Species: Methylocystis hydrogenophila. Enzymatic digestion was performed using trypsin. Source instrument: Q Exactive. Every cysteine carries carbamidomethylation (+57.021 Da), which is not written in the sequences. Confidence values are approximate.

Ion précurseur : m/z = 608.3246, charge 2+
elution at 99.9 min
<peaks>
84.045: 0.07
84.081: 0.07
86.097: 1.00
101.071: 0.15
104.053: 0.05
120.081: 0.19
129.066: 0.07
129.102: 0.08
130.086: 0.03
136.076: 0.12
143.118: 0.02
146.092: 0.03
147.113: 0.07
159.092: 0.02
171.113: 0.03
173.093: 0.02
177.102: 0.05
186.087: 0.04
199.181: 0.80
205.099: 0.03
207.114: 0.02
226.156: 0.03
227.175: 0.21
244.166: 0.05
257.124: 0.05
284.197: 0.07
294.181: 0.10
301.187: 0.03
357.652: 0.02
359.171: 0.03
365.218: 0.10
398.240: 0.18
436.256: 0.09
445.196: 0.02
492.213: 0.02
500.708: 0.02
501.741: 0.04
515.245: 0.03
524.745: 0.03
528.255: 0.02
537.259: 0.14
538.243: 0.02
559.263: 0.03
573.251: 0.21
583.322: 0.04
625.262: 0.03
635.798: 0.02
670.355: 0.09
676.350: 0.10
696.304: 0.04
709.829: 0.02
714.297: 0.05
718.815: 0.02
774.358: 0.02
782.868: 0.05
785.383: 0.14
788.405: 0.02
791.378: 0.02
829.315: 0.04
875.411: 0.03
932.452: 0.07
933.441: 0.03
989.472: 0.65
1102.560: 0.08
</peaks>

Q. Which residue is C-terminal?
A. K, that is, lysine.

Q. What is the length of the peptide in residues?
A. It has 11 residues.

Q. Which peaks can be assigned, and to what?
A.
y1: 147.113
y2: 294.181
y3: 365.218
y4: 436.256
y5: 583.322
y6: 670.355
y7: 785.383
y8: 932.452
y9: 989.472
y10: 1102.560
b2: 227.175
b3: 284.197
y1-18: 129.102
y1-17: 130.086
a2: 199.181
int LG-28: 143.118
int LG: 171.113
int GF-28: 177.102
int GF: 205.099
K-17 immonium: 84.081
L/I immonium: 86.097
F immonium: 120.081

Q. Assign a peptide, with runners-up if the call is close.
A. LLGFDSFAAFK (99%)

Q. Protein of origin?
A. M3 family peptidase (EHO51_12880, A0A3G8M8M5, Methylocystis rosea), residues 272 to 282 (shared; other genes: 1).

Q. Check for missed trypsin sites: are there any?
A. None.

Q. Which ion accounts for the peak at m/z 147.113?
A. m/z 147.113 represents y1, namely the last residue (K), charge 1+.